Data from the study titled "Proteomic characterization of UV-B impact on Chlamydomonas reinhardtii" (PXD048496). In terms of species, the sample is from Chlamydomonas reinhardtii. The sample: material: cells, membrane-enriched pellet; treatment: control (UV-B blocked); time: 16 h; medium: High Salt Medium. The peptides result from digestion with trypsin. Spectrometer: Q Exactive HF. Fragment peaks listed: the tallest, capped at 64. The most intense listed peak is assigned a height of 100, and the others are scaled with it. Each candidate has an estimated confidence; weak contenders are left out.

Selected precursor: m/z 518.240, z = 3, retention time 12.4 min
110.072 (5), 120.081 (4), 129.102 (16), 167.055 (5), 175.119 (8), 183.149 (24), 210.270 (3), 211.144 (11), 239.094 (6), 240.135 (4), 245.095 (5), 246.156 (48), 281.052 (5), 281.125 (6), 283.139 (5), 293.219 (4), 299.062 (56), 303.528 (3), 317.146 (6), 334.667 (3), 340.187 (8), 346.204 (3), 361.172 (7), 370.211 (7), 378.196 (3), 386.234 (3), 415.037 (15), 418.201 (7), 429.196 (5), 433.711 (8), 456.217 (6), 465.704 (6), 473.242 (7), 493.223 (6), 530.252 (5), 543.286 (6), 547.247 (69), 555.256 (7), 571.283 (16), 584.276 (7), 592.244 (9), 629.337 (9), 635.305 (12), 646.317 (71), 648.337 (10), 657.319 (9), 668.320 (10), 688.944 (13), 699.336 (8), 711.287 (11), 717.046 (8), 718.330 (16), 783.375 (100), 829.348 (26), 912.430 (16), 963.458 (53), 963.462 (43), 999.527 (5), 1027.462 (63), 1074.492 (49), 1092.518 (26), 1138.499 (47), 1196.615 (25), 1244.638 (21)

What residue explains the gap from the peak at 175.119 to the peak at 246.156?
The residue matching the gap of 71.037 is alanine (A), residue mass 71.037.

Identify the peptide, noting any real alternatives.
ADPIEPM[Oxidation]HVEGDAR
How sure: 99%

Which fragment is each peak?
{"175.12": "y1+", "246.16": "y2+", "418.20": "y4+", "547.25": "y5+", "646.32": "y6+", "783.38": "y7+", "465.70": "y8++", "1027.46": "y9+", "635.31": "y11++", "456.22": "y12+++", "433.71": "y8-CH4SO++", "963.46": "y9-CH4SO+", "1138.50": "y10-H2O+", "183.15": "PI-CO internal", "211.14": "PI internal", "245.10": "PM[Oxidation] internal", "340.19": "PIE internal", "584.28": "PIEPM[Oxidation] internal", "110.07": "immonium H"}